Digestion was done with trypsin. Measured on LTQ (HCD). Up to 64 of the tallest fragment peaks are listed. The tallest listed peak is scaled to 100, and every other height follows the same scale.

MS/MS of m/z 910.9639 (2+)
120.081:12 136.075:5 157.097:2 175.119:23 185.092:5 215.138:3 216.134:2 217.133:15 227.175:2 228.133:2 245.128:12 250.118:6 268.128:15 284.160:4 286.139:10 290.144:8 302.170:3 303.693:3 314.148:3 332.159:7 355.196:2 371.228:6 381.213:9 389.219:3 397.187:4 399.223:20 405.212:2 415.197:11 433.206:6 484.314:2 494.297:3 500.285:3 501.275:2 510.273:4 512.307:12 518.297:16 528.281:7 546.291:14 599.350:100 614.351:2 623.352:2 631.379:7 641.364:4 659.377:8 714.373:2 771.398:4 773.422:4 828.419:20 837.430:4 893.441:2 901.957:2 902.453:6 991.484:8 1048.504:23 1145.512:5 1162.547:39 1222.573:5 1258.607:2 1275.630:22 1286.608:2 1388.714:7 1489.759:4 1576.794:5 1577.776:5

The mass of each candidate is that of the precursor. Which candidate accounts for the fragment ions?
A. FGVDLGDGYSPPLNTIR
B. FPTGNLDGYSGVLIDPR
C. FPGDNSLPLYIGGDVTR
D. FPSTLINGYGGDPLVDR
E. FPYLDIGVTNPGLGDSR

Select D (FPSTLINGYGGDPLVDR). Match counts for b and y ions: 2 for A, 6 for B, 4 for C, 21 for D and 4 for E.

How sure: almost certain
Peak assignments:
- y(5)+, 599.350
- y(11)+, 1162.547
- y(10)+, 1048.504
- y(1)+, 175.119
- y(12)+, 1275.630
- internal PSTL, 399.223
- y(8)+, 828.419
- a(5)+, 518.297
- a(2)+, 217.133
- internal PST-H2O, 268.128
- b(5)+, 546.291
- imm F, 120.081
- internal PSTLI, 512.307
- b(2)+, 245.128
- b(4)-H2O+, 415.197
- internal PST, 286.139
- b(6)+, 659.377
- y(2)+, 290.144
- y(9)+, 991.484
- a(6)+, 631.379
- b(5)-H2O+, 528.281
- y(13)+, 1388.714
- b(3)+, 332.159
- p-NH3++, 902.453
- b(4)+, 433.206
- y(15)+, 1576.794
- internal PS, 185.092
- imm Y, 136.075
- y(11)-NH3+, 1145.512
- b(12)+, 1222.573
- y(7)+, 771.398
- y(16)++, 837.430
- b(7)+, 773.422
- internal STL-H2O, 284.160
- y(14)+, 1489.759
- b(6)-H2O+, 641.364
- internal TL, 215.138
- b(3)-H2O+, 314.148
- internal STL, 302.170
- a(4)+, 405.212
- internal PS-CO, 157.097
- y(12)-NH3+, 1258.607
- p-H2O++, 901.957
- internal IN, 228.133
- y(6)+, 714.373
- internal LI, 227.175